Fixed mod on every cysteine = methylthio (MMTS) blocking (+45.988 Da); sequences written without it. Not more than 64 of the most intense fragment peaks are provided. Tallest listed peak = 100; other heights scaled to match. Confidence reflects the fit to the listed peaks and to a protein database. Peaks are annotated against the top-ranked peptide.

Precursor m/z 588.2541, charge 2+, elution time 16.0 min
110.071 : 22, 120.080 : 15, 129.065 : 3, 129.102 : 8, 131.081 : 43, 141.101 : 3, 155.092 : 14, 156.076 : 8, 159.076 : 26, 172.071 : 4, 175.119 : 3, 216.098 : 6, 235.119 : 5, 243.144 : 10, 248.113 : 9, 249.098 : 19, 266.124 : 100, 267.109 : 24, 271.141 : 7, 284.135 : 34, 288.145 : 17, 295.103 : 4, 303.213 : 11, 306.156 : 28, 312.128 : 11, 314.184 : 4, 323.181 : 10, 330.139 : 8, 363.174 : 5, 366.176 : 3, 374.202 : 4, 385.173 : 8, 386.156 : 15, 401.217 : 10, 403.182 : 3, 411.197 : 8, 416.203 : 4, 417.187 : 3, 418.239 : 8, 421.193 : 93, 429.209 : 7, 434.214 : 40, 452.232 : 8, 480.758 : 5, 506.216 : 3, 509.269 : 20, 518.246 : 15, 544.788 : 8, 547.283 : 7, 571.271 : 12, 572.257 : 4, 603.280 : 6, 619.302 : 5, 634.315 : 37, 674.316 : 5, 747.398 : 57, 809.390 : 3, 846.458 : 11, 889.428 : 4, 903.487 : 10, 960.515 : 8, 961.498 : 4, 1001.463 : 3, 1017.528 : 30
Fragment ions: -
Potential peptides: no reliable match
Measured neutral mass: 1174.494 Da

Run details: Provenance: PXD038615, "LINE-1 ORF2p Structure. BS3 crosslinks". Species of origin: Homo sapiens. Purified recombinant human LINE-1 ORF2p was cross-linked with the reagent BS3 to obtain distance restraints for structural modelling. Full-length ORF2p was cross-linked at different BS3 amounts or times. Experimental condition: material: purified full-length ORF2p protein; treatment: BS3 cross-linker. The protease used was trypsin. MS instrument: Orbitrap Exploris 480 | fragmentation: HCD.